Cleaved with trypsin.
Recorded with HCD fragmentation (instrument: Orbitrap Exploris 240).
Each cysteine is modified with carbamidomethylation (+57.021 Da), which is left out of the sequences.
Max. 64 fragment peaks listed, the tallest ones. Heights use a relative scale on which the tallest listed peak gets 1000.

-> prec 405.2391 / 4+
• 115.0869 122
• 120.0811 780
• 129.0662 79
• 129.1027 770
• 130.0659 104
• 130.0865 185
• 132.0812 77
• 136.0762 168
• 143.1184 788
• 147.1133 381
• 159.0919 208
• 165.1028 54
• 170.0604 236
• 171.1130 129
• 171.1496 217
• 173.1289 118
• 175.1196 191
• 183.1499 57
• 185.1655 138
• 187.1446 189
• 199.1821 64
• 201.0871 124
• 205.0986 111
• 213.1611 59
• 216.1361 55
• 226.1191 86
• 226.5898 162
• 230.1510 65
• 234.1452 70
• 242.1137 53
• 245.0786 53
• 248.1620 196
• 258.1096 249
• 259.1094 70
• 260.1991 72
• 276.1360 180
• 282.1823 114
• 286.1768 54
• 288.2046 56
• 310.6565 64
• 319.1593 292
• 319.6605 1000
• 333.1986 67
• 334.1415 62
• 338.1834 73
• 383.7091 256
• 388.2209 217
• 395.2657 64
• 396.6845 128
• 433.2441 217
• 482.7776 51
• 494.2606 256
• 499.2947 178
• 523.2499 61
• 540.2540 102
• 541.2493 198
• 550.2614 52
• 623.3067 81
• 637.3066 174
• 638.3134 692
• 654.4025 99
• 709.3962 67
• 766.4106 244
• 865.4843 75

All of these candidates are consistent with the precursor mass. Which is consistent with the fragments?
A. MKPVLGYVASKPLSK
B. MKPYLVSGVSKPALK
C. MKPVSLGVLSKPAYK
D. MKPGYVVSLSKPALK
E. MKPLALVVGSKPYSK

MKPLALVVGSKPYSK, labeled E.

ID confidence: 99%
Peak labels: {"147.1133": "y1", "234.1452": "y2", "494.2606": "y4", "709.3962": "y6", "766.4106": "y7", "383.7091": "y7²⁺", "865.4843": "y8", "433.2441": "y8²⁺", "482.7776": "y9²⁺", "654.4025": "b6", "129.1027": "y1-H2O", "130.0865": "y1-NH3", "216.1361": "y2-H2O", "136.0762": "immonium Y"}